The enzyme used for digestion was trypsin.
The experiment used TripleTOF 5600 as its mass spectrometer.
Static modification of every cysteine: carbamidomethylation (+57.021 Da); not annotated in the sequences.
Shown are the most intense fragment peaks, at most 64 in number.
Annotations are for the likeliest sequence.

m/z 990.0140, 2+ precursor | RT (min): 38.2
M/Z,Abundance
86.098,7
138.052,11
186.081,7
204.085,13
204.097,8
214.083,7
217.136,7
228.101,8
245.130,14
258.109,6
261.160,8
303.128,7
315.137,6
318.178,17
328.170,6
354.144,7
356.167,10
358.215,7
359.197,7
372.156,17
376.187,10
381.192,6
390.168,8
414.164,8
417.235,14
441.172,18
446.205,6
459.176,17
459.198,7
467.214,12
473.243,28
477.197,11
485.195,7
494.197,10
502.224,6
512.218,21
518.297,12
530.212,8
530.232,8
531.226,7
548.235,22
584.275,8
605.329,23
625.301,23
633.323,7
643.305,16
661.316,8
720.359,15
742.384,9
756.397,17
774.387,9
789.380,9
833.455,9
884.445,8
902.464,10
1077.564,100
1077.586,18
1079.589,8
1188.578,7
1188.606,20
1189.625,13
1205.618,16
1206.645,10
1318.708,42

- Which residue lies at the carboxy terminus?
  K = lysine.

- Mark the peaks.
  86.098 immonium L/I; 217.136 internal-PF-CO; 245.130 internal-PF; 261.160 y2; 303.128 b4; 318.178 y3; 358.215 internal-PFL; 359.197 internal-SSAI; 372.156 b5-H2O; 376.187 internal-FLD; 390.168 b5; 473.243 internal-PFLD; 477.197 b6; 518.297 y5; 530.232 b7-H2O; 548.235 b7; 605.329 y6; 633.323 a8; 643.305 b8-H2O; 661.316 b8; 720.359 y7; 756.397 b9-H2O; 833.455 y8; 884.445 b10-H2O; 902.464 b10; 1077.564 y10; 1188.578 y11-NH3; 1205.618 y11; 1318.708 y12

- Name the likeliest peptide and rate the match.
  - ASGSSSAILQPFLDSTVGNK	0.99